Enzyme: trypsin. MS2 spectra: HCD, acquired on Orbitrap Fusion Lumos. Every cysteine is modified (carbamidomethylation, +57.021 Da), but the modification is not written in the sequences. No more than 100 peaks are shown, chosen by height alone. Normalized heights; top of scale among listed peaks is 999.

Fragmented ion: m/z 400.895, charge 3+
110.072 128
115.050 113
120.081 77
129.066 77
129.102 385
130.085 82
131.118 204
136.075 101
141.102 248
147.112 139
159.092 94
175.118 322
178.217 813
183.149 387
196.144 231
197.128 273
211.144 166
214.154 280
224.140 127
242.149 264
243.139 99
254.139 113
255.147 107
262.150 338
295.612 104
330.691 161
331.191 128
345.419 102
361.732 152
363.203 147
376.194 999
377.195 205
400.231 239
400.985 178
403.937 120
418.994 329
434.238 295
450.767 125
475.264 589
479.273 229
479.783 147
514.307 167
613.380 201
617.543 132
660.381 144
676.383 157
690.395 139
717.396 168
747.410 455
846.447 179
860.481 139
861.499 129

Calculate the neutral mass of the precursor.
Subtract 1.00728 from the m/z and multiply the result by 3: 1199.663 Da.

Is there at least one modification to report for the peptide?
Yes, the peptide bears a diglycine remnant of ubiquitin on K5.

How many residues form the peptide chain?
It contains 9 residues.

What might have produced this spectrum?
QILEK(gg)VNSR
Conf.: firm, 99%

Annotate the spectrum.
  175.118 y1
  262.150 y2
  376.194 y3
  475.264 y4
  717.396 y5
  846.447 y6
  242.149 b2
  224.140 b2-H2O
  214.154 a2
  377.195 y3 M+1

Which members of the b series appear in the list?
b2.

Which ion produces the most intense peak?
m/z 376.194 = y3; the last 3 residues (NSR), charge 1+.

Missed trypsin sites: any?
No.